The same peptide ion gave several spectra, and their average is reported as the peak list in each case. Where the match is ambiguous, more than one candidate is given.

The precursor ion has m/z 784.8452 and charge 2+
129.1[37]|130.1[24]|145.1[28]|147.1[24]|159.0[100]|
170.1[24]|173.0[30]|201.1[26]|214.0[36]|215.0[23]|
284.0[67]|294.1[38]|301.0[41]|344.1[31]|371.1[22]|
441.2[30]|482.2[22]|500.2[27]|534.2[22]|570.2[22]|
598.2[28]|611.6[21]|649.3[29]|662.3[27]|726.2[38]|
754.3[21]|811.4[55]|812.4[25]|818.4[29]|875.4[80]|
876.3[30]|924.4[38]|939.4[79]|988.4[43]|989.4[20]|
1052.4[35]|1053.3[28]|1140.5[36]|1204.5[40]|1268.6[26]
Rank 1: WNSELGGVQM[+15.9949]EM[+15.9949]R [almost certain]
Mods: oxidation on M10 and oxidation on M12; Chemical formula: C64H101N19O23S2; Cleavages seen: 5 of 12
Peak identities: 598.2 = y4, 726.2 = y5 +Q, 939.4 = y8 +GGV, 1052.4 = y9 +L, 1268.6 = y11 +SE, 301.0 = b2 +WN, 284.0 = b2-NH3, 371.1 = b3-NH3, 500.2 = b4-NH3, 1053.3 = y9 isotope

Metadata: The sample was sourced from Zea mays. Fragmentation was done with HCD. Fragment m/z values are accurate only to about 0.5.